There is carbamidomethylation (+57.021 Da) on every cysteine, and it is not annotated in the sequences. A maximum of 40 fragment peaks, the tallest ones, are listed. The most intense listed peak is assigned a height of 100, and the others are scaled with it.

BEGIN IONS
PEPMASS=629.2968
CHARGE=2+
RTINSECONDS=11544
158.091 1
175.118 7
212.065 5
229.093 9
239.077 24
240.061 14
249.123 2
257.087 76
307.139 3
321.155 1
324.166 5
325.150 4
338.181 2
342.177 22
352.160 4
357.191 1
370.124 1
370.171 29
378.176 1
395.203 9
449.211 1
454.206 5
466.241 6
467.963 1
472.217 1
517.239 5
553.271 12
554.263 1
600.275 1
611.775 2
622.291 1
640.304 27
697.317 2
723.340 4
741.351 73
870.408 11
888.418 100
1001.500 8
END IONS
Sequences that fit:
1. [+27.9949]-NNLFTSSAGYR, highly likely, 85%
Modified residues: formylation on the N-terminus | Mass error: +0.4 ppm | Bond coverage: 9 of 10 | Protein: Collagen alpha-3(VI) chain (COL6A3, P12111) | Protein positions: 534-544 | Species: Homo sapiens
Ion assignments: 888.418 y8 | 257.087 b2 | 741.351 y7 | 370.171 b3 | 640.304 y6 | 239.077 b2-H2O | 342.177 a3 | 240.061 b2-NH3 | 553.271 y5 | 870.408 y8-H2O | 229.093 a2 | 395.203 y3 | 1001.500 y9 | 175.118 y1 | 466.241 y4 | 517.239 b4 | 352.160 b3-H2O | 723.340 y7-H2O | 249.123 internal FT | 338.181 y2 | 622.291 y6-H2O | 378.176 y3-NH3 | 449.211 y4-NH3 | 158.091 y1-NH3 | 600.275 b5-H2O | 321.155 y2-NH3

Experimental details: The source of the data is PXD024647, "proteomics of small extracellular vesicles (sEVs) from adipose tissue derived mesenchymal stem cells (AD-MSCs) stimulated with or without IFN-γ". The sample was prepared from Homo sapiens. Conditions of this sample: strain: adipose tissue-derived mesenchymal stem cells (passage 4); material: small extracellular vesicles from culture supernatant; treatment: none (control); medium: serum-free advanced DMEM with GlutaMAX; time: 48 h conditioning; extract: ultracentrifugation-enriched small extracellular vesicles, tryptic digest. The peptides come from proteins digested with trypsin. Instrument | Q Exactive HF.